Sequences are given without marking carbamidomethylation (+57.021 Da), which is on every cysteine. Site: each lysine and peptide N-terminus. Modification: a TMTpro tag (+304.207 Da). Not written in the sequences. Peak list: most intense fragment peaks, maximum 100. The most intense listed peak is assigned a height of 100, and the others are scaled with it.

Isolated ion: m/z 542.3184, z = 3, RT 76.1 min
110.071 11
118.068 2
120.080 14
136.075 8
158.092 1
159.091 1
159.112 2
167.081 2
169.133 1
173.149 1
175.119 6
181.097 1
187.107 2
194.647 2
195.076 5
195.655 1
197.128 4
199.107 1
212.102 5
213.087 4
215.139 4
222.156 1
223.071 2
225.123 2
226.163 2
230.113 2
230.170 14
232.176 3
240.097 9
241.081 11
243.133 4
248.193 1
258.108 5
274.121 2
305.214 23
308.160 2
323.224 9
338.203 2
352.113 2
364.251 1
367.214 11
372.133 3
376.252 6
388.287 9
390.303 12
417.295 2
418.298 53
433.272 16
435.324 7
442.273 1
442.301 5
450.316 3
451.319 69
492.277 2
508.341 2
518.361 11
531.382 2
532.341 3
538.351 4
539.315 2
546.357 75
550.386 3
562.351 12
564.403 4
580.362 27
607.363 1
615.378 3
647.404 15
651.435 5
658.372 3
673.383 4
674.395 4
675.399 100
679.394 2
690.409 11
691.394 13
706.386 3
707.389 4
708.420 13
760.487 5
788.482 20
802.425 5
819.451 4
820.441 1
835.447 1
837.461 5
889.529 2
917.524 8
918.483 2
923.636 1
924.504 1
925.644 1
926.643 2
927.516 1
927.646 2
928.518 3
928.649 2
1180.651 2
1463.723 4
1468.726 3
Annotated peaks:
* 451.319 = y1 +K
* 226.163 = y1^2
* 580.362 = y2 +E
* 708.420 = y3 +Q
* 837.461 = y4 +E
* 418.298 = b1 +L
* 546.357 = b2 +Q
* 675.399 = b3 +E
* 788.482 = b4 +L
* 917.524 = b5 +E
* 562.351 = y2-18
* 690.409 = y3-18
* 691.394 = y3-17
* 819.451 = y4-18
* 820.441 = y4-17
* 658.372 = b3-17
* 390.303 = a1
* 518.361 = a2
* 647.404 = a3
* 760.487 = a4
* 889.529 = a5
* 215.139 = EL-28 internal
* 225.123 = EL-18 internal
* 230.113 = QE-28 internal
* 240.097 = QE-18 internal
* 243.133 = EL internal
* 258.108 = QE internal
* 305.214 = intact tag
Best candidate: LQELEQEK, 0.99
Theoretical neutral mass: 1623.9329 Da | Precursor mass error: +0.3 ppm | Backbone bonds with an ion: 7 of 7 | Observed mass: 1623.933 Da | Residues the ladder does not order: none

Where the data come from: The sample material stems from Mus musculus. Sample details: material: chondrocytes; extract: total protein (unenriched); fraction: 11. Digestion protease: trypsin. What were the spectra measured on? Orbitrap Fusion Lumos.